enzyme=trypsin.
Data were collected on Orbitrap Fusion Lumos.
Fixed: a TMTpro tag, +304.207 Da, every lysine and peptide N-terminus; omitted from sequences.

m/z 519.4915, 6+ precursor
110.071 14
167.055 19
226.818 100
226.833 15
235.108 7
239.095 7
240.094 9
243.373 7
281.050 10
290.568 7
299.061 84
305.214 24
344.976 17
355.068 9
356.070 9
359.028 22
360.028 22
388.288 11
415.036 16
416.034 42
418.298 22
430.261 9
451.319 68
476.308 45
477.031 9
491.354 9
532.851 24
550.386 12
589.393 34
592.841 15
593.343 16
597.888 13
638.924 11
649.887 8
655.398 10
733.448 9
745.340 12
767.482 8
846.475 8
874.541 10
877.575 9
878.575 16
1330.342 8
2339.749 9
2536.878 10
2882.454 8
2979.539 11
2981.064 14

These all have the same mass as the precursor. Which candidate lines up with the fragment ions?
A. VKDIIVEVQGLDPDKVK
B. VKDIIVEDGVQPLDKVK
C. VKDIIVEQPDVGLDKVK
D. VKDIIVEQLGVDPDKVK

Selected: D, VKDIIVEQLGVDPDKVK.

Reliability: 99%
Ion assignments: 451.32 y1, 550.39 y2, 597.89 y5^2, 655.40 y6^2, 733.45 y8^2, 476.31 b3^2, 532.85 b4^2, 589.39 b5^2, 638.92 b6^2, 767.48 b8^2, 305.21 whole tag